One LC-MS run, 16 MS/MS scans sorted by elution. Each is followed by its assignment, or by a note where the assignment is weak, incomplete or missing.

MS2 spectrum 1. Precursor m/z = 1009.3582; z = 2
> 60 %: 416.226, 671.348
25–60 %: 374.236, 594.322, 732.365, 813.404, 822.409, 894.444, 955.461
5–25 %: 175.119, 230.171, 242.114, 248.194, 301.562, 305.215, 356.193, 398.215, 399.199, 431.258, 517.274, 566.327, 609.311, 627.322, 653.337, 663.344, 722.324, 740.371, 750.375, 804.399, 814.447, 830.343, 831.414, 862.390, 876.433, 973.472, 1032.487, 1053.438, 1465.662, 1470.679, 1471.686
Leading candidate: [TMTpro]-S[Phospho]GYS[Phospho]S[Phospho]PGS[Phospho]PGTPGSR - 85%; or [TMTpro]-S[Phospho]GY[Phospho]SS[Phospho]PGS[Phospho]PGTPGSR - 10%
Modifications: a TMTpro tag on the N-terminus, phosphorylation on S1, phosphorylation on S4, phosphorylation on S5 and phosphorylation on S8
Calculated monoisotopic mass: 2016.6994 Da
Error: +1.2 ppm
Neutral mass: 2016.702 Da
Order not shown by the fragments: S1-S8, P9-G10, P12-S14
Fragment ions (top candidate): 175.119 (y1), 416.226 (y4), 517.274 (y5), 671.348 (y7), 398.215 (y4-H2O), 399.199 (y4-NH3), 653.337 (y7-H2O), 740.371 (y8-H3PO4), 894.444 (y10-H3PO4), 431.258 (b2-H3PO4), 594.322 (b3-H3PO4), 242.114 (int(PGS)), 305.215 (whole tag)

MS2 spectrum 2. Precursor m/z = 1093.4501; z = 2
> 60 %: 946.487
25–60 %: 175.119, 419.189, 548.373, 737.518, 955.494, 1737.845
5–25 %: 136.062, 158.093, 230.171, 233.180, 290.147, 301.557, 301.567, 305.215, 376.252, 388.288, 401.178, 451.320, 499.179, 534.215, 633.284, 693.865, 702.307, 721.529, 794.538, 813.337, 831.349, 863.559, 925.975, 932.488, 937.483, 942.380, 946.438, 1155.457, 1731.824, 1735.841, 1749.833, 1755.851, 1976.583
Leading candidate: [TMTpro]-K[TMTpro]GS[Phospho]S[Phospho]EES[Phospho]VDEDR - 98%
Modifications: a TMTpro tag on the N-terminus, a TMTpro tag on K1, phosphorylation on S3, phosphorylation on S4 and phosphorylation on S7
Calculated monoisotopic mass: 2184.8876 Da
Error: -0.9 ppm
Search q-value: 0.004
Neutral mass: 2184.886 Da
Order not shown by the fragments: S3-S7
Fragment ions: 175.119 (y1), 290.147 (y2), 419.189 (y3), 534.215 (y4), 633.284 (y5), 737.518 (b1), 794.538 (b2), 158.093 (y1-NH3), 401.178 (y3-H2O), 702.307 (y6-H3PO4), 831.349 (y7-H3PO4), 863.559 (b3-H3PO4), 305.215 (whole tag)

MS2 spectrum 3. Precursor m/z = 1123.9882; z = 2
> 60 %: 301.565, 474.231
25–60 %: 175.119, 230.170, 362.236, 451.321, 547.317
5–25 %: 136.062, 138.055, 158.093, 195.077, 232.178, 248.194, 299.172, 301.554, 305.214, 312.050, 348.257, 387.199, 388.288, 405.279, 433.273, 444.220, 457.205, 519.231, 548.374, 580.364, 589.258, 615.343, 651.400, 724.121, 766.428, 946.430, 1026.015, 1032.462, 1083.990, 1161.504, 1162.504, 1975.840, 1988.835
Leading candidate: [TMTpro]-GPSS[Phospho]QEDESGGLEDSPDR with an M+1 precursor - 55%; or [TMTpro]-GPS[Phospho]SQEDESGGLEDSPDR with an M+1 precursor - 35%
Neutral mass: 2245.962 Da (M+1 peak)
Fragment ions (top candidate): 175.119 (y1), 387.199 (y3), 474.231 (y4), 589.258 (y5), 1032.462 (y10), 1161.504 (y11), 362.236 (b1), 158.093 (y1-NH3), 457.205 (y4-NH3), 615.343 (b4-H3PO4), 305.214 (whole tag), 1162.504 (y11 isotope)

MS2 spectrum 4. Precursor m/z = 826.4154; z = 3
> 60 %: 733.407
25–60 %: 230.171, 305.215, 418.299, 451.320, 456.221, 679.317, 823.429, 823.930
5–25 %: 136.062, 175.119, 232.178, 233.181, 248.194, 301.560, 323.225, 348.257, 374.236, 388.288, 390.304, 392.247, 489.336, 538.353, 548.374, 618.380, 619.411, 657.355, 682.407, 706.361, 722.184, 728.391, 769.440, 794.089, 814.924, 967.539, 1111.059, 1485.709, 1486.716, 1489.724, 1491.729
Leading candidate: [TMTpro]-IAEDPSRDGPS[Phospho]PTSGSSK[TMTpro] with an M+1 precursor - 85%; or [TMTpro]-IAEDPS[Phospho]RDGPSPTSGSSK[TMTpro] with an M+1 precursor - 15%
Modifications: a TMTpro tag on the N-terminus, phosphorylation on S11 and a TMTpro tag on K18
Calculated monoisotopic mass: 2475.2140 Da
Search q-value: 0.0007
Neutral mass: 2476.224 Da (M+1 peak)
Order not shown by the fragments: P5-S11, P12-T13, G15-S16
Fragment ions (top candidate): 451.320 (y1), 538.353 (y2), 682.407 (y4), 769.440 (y5), 967.539 (y7), 418.299 (b1), 489.336 (b2), 618.380 (b3), 733.407 (b4), 823.429 (y14-H3PO4^2), 706.361 (b11-H3PO4^2), 390.304 (a1), 456.221 (int(DPSR)), 305.215 (whole tag), 823.930 (y14-H3PO4^2 isotope)

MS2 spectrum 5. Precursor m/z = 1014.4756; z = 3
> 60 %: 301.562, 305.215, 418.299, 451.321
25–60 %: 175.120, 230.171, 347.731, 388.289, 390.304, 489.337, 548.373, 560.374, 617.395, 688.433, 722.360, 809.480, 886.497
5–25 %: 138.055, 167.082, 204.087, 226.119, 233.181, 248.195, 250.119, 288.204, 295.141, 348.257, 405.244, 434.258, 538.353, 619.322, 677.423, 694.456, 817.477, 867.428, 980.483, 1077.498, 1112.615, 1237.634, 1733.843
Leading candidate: [TMTpro]-LAAGAES[Phospho]PQPASGNS[Phospho]PSEDDRSK[TMTpro] with an M+2 precursor - 75%; or [TMTpro]-LAAGAES[Phospho]PQPAS[Phospho]GNSPSEDDRSK[TMTpro] with an M+2 precursor - 20%
Neutral mass: 3040.405 Da (M+2 peak)
Fragment ions (top candidate): 451.321 (y1), 538.353 (y2), 694.456 (y3), 347.731 (y3^2), 809.480 (y4), 405.244 (y4^2), 1237.634 (y8), 619.322 (y8^2), 418.299 (b1), 489.337 (b2), 560.374 (b3), 617.395 (b4), 688.433 (b5), 817.477 (b6), 677.423 (y3-NH3), 886.497 (b7-H3PO4), 390.304 (a1), 226.119 (int(PQ)), 305.215 (whole tag)

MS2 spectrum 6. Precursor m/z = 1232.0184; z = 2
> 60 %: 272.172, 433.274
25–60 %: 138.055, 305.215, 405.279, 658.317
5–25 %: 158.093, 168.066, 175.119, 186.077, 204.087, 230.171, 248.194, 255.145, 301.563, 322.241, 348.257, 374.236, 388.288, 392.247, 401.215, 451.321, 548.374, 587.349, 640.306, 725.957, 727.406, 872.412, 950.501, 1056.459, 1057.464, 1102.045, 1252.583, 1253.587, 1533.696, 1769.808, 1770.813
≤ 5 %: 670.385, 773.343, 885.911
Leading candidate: [TMTpro]-QPGM[Oxidation]GPGS[Phospho]PVS[Phospho]DVDQEEPR with an M+1 precursor - 99%
Modifications: a TMTpro tag on the N-terminus, oxidation on M4, phosphorylation on S8 and phosphorylation on S11
Calculated monoisotopic mass: 2461.0194 Da
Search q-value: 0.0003
Neutral mass: 2462.022 Da (M+1 peak)
Order not shown by the fragments: P2-G3, M4-D12, Q15-E16
Fragment ions: 175.119 (y1), 272.172 (y2), 401.215 (y3), 658.317 (y5), 773.343 (y6), 872.412 (y7), 433.274 (b1), 587.349 (b3), 158.093 (y1-NH3), 255.145 (y2-NH3), 640.306 (y5-H2O), 1056.459 (y9-H3PO4), 1252.583 (y11-H3PO4), 670.385 (b4-CH4SO), 727.406 (b5-CH4SO), 405.279 (a1), 305.215 (whole tag), 1057.464 (y9-H3PO4 isotope), 1253.587 (y11-H3PO4 isotope)

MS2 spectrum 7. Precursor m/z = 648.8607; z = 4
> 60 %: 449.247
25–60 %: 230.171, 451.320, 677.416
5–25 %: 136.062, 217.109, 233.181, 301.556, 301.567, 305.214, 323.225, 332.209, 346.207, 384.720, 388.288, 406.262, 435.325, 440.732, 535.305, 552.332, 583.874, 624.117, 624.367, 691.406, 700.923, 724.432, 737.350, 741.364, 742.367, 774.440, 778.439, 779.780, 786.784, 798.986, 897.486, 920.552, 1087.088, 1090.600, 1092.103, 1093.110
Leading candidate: [TMTpro]-TERHS[Phospho]PVFSGK[TMTpro]PEK[TMTpro] with an M+1 precursor - 99%
Modifications: a TMTpro tag on the N-terminus, phosphorylation on S5, a TMTpro tag on K11 and a TMTpro tag on K14
Calculated monoisotopic mass: 2590.4090 Da
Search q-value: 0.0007
Neutral mass: 2591.414 Da (M+1 peak)
Order not shown by the fragments: H4-S5, P6-V7, F8-S9, G10-K11, P12-E13
Fragment ions: 451.320 (y1), 677.416 (y3), 583.874 (y5^2), 700.923 (y7^2), 798.986 (y9^2), 406.262 (b1), 535.305 (b2), 691.406 (b3), 346.207 (b3^2), 897.486 (b5-H3PO4), 449.247 (b5-H3PO4^2), 624.117 (prec-H3PO4^4), 724.432 (int(FSGK[TMTpro])), 920.552 (int(PVFSGK[TMTpro])), 305.214 (whole tag), 624.367 (prec-H3PO4^4 isotope)

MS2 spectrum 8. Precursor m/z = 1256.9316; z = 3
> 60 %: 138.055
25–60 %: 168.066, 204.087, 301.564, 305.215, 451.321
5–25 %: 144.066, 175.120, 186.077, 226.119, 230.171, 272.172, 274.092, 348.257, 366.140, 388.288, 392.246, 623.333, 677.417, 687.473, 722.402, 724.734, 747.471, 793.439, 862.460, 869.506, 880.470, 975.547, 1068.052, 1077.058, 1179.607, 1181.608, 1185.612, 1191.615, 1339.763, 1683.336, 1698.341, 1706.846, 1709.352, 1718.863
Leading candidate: [TMTpro]-SSGSVASLPQS[Phospho]DRSSSSS[Phospho]QESLNRPFSSK[TMTpro] with an M+1 precursor - 5%; or [TMTpro]-SSGSVASLPQS[Phospho]DRSSS[Phospho]SSQESLNRPFSSK[TMTpro] with an M+1 precursor - 5%; or [TMTpro]-SSGSVASLPQS[Phospho]DRSSSS[Phospho]SQESLNRPFSSK[TMTpro] with an M+1 precursor - 5%; or [TMTpro]-SSGSVASLPQS[Phospho]DRS[Phospho]SSSSQESLNRPFSSK[TMTpro] with an M+1 precursor - 5%
Neutral mass: 3767.773 Da (M+1 peak)
Fragment ions (top candidate): 451.321 (y1), 869.506 (y5), 1339.763 (y9), 392.246 (b1), 623.333 (b4), 722.402 (b5), 793.439 (b6), 880.470 (b7), 862.460 (b7-H2O), 975.547 (b8-H2O), 305.215 (whole tag)

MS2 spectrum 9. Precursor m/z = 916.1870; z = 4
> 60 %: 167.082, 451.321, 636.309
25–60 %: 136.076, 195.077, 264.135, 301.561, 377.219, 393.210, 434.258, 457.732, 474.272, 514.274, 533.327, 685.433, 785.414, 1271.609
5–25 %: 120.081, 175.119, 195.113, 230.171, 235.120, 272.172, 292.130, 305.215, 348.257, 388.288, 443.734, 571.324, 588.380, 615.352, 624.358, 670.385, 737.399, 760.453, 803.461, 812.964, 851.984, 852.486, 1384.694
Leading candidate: [TMTpro]-EVHDELEDLPS[Phospho]PPPPLS[Phospho]PPPTTS[Phospho]PHK[TMTpro] - 65%; or [TMTpro]-EVHDELEDLPS[Phospho]PPPPLS[Phospho]PPPTT[Phospho]SPHK[TMTpro] - 10%; or [TMTpro]-EVHDELEDLPS[Phospho]PPPPLS[Phospho]PPPT[Phospho]TSPHK[TMTpro] - 10%
Neutral mass: 3660.719 Da
Fragment ions (top candidate): 451.321 (y1), 588.380 (y2), 685.433 (y3), 434.258 (b1), 533.327 (b2), 670.385 (b3), 785.414 (b4), 393.210 (b4^2), 457.732 (b5^2), 514.274 (b6^2), 1271.609 (b8), 636.309 (b8^2), 1384.694 (b9), 624.358 (y9-H3PO4^2), 195.113 (int(PP)), 235.120 (int(PH)), 305.215 (whole tag)

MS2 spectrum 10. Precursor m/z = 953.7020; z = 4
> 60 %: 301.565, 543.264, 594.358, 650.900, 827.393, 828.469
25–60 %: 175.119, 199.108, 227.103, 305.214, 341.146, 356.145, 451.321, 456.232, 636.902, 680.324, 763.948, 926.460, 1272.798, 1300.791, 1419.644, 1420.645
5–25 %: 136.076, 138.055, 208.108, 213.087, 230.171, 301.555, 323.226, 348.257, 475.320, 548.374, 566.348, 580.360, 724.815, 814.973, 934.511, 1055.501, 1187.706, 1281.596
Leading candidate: [TMTpro]-TRPTILGSGLPEEPDQSLS[Phospho]S[Phospho]PEEVFHSGHSR with an M+1 precursor - 60%; or [TMTpro]-TRPTILGSGLPEEPDQS[Phospho]LSS[Phospho]PEEVFHSGHSR with an M+1 precursor - 30%; or [TMTpro]-TRPTILGSGLPEEPDQS[Phospho]LS[Phospho]SPEEVFHSGHSR with an M+1 precursor - 5%
Neutral mass: 3810.779 Da (M+1 peak)
Fragment ions (top candidate): 175.119 (y1), 456.232 (y4), 543.264 (y5), 680.324 (y6), 827.393 (y7), 926.460 (y8), 1055.501 (y9), 1281.596 (y11), 1187.706 (b9), 594.358 (b9^2), 1300.791 (b10), 650.900 (b10^2), 763.948 (b12^2), 828.469 (b13^2), 934.511 (b15^2), 1272.798 (a10), 199.108 (int(PT)), 213.087 (int(PD)), 227.103 (int(PE)), 341.146 (int(PDQ)), 356.145 (int(PEE)), 305.214 (whole tag)

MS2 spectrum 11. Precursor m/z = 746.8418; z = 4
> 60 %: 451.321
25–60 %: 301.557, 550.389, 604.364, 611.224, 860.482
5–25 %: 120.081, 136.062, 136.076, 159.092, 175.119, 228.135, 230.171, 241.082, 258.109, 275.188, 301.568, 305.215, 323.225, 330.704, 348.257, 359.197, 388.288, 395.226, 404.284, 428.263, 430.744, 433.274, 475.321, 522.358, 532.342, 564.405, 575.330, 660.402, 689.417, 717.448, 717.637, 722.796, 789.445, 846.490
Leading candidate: [TMTpro]-AGAREADDS[Phospho]GPEAQSC[Carbamidomethyl]K[TMTpro]DQ[Deamidated]M[Oxidation]R - 5%; or [TMTpro]-AGAREADDS[Phospho]GPEAQSC[Carbamidomethyl]K[TMTpro]DQM[Oxidation]R with an M+1 precursor - 5%; or [TMTpro]-AGAREADDSGPEAQS[Phospho]C[Carbamidomethyl]K[TMTpro]DQM[Oxidation]R with an M+1 precursor - 5%; or [TMTpro]-AGAREADDS[Phospho]GPEAQ[Deamidated]SC[Carbamidomethyl]K[TMTpro]DQM[Oxidation]R - 5%
Neutral mass: 2983.338 Da
Fragment ions (top candidate): 175.119 (y1), 433.274 (b2), 660.402 (b4), 330.704 (b4^2), 789.445 (b5), 395.226 (b5^2), 860.482 (b6), 430.744 (b6^2), 348.257 (a1)

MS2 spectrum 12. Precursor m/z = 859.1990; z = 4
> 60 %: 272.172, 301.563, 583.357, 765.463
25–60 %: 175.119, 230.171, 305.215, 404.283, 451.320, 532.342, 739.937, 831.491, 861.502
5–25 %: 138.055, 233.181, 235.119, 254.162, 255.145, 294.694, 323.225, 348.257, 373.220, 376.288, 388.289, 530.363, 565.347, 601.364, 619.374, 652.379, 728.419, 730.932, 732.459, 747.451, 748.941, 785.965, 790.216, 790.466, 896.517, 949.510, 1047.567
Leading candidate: [TMTpro]-VQSLEGEK[TMTpro]LS[Phospho]PK[TMTpro]S[Phospho]DIS[Phospho]PLTPR - 95%
Modifications: a TMTpro tag on the N-terminus, a TMTpro tag on K8, phosphorylation on S10, a TMTpro tag on K12, phosphorylation on S13 and phosphorylation on S16
Calculated monoisotopic mass: 3432.7530 Da
Error: +4.1 ppm
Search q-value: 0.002
Neutral mass: 3432.767 Da
Order not shown by the fragments: G6-E7, K8-S16, P17-L18
Fragment ions: 175.119 (y1), 272.172 (y2), 373.220 (y3), 583.357 (y5), 404.283 (b1), 532.342 (b2), 619.374 (b3), 732.459 (b4), 861.502 (b5), 1047.567 (b7), 254.162 (y2-H2O), 255.145 (y2-NH3), 565.347 (y5-H2O), 652.379 (y6-H3PO4), 765.463 (y7-H3PO4), 601.364 (b3-H2O), 831.491 (b10-H3PO4^2), 376.288 (a1), 530.363 (int(PK[TMTpro])), 305.215 (whole tag)

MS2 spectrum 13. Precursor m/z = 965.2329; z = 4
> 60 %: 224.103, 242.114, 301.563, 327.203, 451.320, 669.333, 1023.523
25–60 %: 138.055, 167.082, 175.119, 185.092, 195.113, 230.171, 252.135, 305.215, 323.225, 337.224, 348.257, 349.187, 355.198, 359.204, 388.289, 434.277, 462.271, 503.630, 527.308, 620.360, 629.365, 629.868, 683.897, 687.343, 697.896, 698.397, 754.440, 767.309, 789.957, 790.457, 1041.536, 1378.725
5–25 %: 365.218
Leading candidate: [TMTpro]-RLNNLSPASHLASSS[Phospho]PPPGLPSGLPSGLPSGS[Phospho]PSR with an M+2 precursor - 25%; or [TMTpro]-RLNNLSPASHLASSSPPPGLPS[Phospho]GLPSGLPSGS[Phospho]PSR with an M+2 precursor - 10%; or [TMTpro]-RLNNLSPASHLASS[Phospho]SPPPGLPSGLPSGLPSGS[Phospho]PSR with an M+2 precursor - 5%
Neutral mass: 3856.902 Da (M+2 peak)
Fragment ions (top candidate): 175.119 (y1), 359.204 (y3), 767.309 (y7), 629.365 (b9^2), 697.896 (b10^2), 754.440 (b11^2), 789.957 (b12^2), 669.333 (y7-H3PO4), 1023.523 (y11-H3PO4), 620.360 (b9-H2O^2), 224.103 (int(PSG-H2O)), 242.114 (int(PSG)), 252.135 (int(PPG)), 349.187 (int(PPPG)), 355.198 (int(GLPS)), 365.218 (int(PPGL)), 462.271 (int(PPPGL)), 305.215 (whole tag), 629.868 (b9^2 isotope), 698.397 (b10^2 isotope), 790.457 (b12^2 isotope)

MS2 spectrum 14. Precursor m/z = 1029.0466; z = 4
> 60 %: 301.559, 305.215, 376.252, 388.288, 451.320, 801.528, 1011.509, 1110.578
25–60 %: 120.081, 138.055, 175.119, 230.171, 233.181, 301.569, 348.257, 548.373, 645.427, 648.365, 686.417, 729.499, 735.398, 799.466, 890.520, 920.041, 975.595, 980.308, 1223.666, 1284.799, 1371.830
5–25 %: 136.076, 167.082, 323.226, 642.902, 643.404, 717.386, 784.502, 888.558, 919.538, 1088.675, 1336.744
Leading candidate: [TMTpro]-ASGQSFEVILK[TMTpro]S[Phospho]PSDLS[Phospho]PESPVLSSPPK[TMTpro]R with an M+1 precursor - 90%
Modifications: a TMTpro tag on the N-terminus, a TMTpro tag on K11, phosphorylation on S12, phosphorylation on S17 and a TMTpro tag on K28
Calculated monoisotopic mass: 4111.1465 Da
Neutral mass: 4112.157 Da (M+1 peak)
Order not shown by the fragments: S2-Q4, F6-E7, K11-S17, P18-E19, P21-V22, P26-K28
Fragment ions: 175.119 (y1), 801.528 (y4), 888.558 (y5), 975.595 (y6), 1088.675 (y7), 1284.799 (y9), 642.902 (y9^2), 1371.830 (y10), 686.417 (y10^2), 799.466 (y12^2), 376.252 (b1), 648.365 (b4), 735.398 (b5), 1011.509 (b7), 1110.578 (b8), 1223.666 (b9), 1336.744 (b10), 784.502 (y4-NH3), 890.520 (y14-H3PO4^2), 717.386 (b5-H2O), 919.538 (b12-H3PO4^2), 348.257 (a1), 120.081 (imm F), 305.215 (whole tag), 643.404 (y9^2 isotope), 920.041 (b12-H3PO4^2 isotope)

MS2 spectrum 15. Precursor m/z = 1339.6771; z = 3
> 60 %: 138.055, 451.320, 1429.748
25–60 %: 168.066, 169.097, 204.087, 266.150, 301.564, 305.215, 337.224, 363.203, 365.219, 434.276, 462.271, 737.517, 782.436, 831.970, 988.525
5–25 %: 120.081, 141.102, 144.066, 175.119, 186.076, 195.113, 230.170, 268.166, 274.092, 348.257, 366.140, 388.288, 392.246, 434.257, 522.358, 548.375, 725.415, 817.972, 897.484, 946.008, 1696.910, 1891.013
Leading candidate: [TMTpro]-K[TMTpro]LS[Phospho]TTGSS[Phospho]DGGVPVAPPPAVPSSGLPASVMTNIR with an M+1 precursor - 10%; or [TMTpro]-K[TMTpro]LS[Phospho]TTGS[Phospho]SDGGVPVAPPPAVPSSGLPASVMTNIR with an M+1 precursor - 10%; or [TMTpro]-K[TMTpro]LSTTGS[Phospho]S[Phospho]DGGVPVAPPPAVPSSGLPASVMTNIR with an M+1 precursor - 5%; or [TMTpro]-K[TMTpro]LST[Phospho]TGSS[Phospho]DGGVPVAPPPAVPSSGLPASVMTNIR with an M+1 precursor - 5%
Neutral mass: 4016.009 Da (M+1 peak)
Fragment ions (top candidate): 175.119 (y1), 988.525 (y9), 1429.748 (y14), 1696.910 (y17), 897.484 (y18^2), 1891.013 (y19), 946.008 (y19^2), 737.517 (b1), 266.150 (int(APP)), 268.166 (int(PVA)), 363.203 (int(APPP)), 365.219 (int(PVAP)), 462.271 (int(PVAPP)), 305.215 (whole tag)

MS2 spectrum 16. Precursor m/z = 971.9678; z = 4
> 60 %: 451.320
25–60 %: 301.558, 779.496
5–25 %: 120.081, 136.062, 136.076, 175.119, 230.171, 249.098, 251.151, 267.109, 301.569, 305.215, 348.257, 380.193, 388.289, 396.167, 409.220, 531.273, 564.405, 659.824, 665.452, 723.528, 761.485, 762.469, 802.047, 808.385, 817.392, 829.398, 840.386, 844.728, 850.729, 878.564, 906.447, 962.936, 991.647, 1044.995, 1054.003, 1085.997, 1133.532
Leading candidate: unknown
Neutral mass: 3883.842 Da

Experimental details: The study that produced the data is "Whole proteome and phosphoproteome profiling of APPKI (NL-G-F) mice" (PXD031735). Sample origin: Mus musculus. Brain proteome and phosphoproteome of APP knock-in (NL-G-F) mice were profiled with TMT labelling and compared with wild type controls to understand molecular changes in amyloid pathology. Experimental condition: material: brain. Peptides were generated by digestion with trypsin. How were the spectra acquired? On Q Exactive HF, using HCD.